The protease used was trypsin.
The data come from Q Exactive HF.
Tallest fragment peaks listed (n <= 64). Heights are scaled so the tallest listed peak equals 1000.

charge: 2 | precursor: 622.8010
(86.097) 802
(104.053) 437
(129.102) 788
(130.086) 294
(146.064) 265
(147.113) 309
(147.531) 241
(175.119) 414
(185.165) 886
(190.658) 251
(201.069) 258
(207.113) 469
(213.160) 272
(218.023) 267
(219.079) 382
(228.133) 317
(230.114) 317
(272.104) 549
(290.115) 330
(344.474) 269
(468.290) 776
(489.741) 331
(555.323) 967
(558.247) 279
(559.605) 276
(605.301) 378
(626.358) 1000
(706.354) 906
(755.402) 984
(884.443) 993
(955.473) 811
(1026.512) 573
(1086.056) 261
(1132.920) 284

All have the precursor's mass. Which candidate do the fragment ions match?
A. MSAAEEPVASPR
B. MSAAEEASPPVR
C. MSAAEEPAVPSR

Answer: B

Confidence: almost certain
Fragment matches: 104.053 imm. M; 175.119 y1; 201.069 b2-H2O; 219.079 b2; 230.114 internal SAA; 272.104 b3-H2O; 290.115 b3; 468.290 y4; 555.323 y5; 626.358 y6; 755.402 y7; 884.443 y8; 955.473 y9; 1026.512 y10